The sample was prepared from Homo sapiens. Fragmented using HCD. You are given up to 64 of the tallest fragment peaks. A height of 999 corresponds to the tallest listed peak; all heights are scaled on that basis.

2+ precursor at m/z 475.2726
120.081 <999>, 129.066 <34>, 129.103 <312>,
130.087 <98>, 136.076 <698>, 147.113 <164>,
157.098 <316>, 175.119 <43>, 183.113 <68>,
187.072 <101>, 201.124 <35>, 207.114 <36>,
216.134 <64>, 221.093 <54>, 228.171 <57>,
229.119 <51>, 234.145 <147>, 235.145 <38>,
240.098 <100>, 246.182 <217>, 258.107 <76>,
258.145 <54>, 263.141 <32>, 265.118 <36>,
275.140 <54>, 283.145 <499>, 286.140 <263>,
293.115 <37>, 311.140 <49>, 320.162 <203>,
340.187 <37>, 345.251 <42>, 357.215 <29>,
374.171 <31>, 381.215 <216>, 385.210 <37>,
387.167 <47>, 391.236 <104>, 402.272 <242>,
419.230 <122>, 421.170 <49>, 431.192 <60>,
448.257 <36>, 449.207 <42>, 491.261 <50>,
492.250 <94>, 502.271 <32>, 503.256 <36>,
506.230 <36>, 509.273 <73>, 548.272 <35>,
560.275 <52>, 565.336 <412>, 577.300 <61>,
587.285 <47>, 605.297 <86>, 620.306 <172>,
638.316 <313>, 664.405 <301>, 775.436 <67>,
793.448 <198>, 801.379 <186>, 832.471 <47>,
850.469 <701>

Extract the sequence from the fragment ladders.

Neutral mass 948.531 Da (precursor m/z 475.2726, 2+).

The y ions, taken from the C-terminus, build up from water plus a proton (19.018):
y1 147.113: +128.095 = K
y2 246.182: +99.069 = V
y3 345.251: +99.069 = V
y4 402.272: +57.021 = G
y5 565.336: +163.064 = Y
y6 664.405: +99.069 = V
y7 793.448: +129.043 = E
y8 850.469: +57.021 = G
Subtracting the last y ion from MH+: 99.07 = V

b ladder, starting at 1.007 for a proton, read from the N-terminus:
b ion 157.098: +156.091 = possibly R, or G + V (order not shown)
b ion 286.140: +129.042 = E
b ion 385.210: +99.070 = V
b ion 548.272: +163.062 = Y
b ion 605.297: +57.025 = G
Delta mass, final b ion to full peptide (MH+ minus water): 326.23 = residues left unassigned

Peptide match VGEVYGVVK; calc. mass 948.528 Da.

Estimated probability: 0.99
Peak labels: 147.113 is y1 | 246.182 is y2 | 345.251 is y3 | 402.272 is y4 | 565.336 is y5 | 664.405 is y6 | 793.448 is y7 | 850.469 is y8 | 157.098 is b2 | 286.140 is b3 | 385.210 is b4 | 548.272 is b5 | 605.297 is b6 | 130.087 is y1-NH3 | 228.171 is y2-H2O | 775.436 is y7-H2O | 587.285 is b6-H2O | 129.103 is a2 | 258.145 is a3 | 357.215 is a4 | 577.300 is a6 | 187.072 is int(GE) | 201.124 is int(EV-CO) | 221.093 is int(YG) | 229.119 is int(EV) | 235.145 is int(VY-CO) | 263.141 is int(VY) | 320.162 is int(VYG) | 419.230 is int(VYGV) | 449.207 is int(GEVY) | 136.076 is immonium Y